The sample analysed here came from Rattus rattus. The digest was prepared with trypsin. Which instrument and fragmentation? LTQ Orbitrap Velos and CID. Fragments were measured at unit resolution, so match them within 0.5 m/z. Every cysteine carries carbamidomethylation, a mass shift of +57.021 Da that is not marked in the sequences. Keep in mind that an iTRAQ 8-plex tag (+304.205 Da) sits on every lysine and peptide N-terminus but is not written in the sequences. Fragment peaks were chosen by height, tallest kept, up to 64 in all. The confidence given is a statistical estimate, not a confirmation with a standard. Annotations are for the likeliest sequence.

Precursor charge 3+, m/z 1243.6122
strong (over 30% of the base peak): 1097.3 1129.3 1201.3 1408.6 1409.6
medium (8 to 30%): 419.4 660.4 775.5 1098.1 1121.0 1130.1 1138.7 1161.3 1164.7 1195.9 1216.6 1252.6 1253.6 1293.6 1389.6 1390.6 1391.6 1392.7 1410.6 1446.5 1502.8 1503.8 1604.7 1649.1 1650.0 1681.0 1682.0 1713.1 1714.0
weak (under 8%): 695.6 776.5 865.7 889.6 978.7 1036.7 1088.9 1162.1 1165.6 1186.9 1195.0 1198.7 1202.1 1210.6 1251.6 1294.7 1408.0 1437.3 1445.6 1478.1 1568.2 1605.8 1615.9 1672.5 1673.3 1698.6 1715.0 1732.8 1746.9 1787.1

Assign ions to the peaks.
y_6 1138.7; y_7 +N 1252.6; y_8 +H 1389.6; y_8^2+ 695.6; y_9 +I 1502.8; y_10 +I 1615.9; y_16^2+ 1161.3; b_1 +N 419.4; b_3 +LQ 660.4; b_4 +D 775.5; b_5 +N 889.6; b_6 +F 1036.7; b_7 +Q 1164.7; b_8 +E 1293.6; b_9 +D 1408.6; b_11 +PV 1604.7; b_12 +Q 1732.8; b_22^2+ 1649.1; b_23^2+ +E 1713.1; b_4 M+1 776.5; b_7 M+1 1165.6; y_7 M+1 1253.6; b_8 M+1 1294.7; b_9 M+1 1409.6; y_9 M+1 1503.8; b_11 M+1 1605.8

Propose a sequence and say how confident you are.
NLQDNFQEDPVQM(ox)SM(ox)IIHNCLKEER
Match confidence: 0.99

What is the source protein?
Signal transducer and activator of transcription 1 (Stat1, A0A0G2JX93, Rattus norvegicus), residues 533 to 557 (not unique: other genes encoding it, 1).

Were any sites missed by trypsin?
1 skipped, after K22.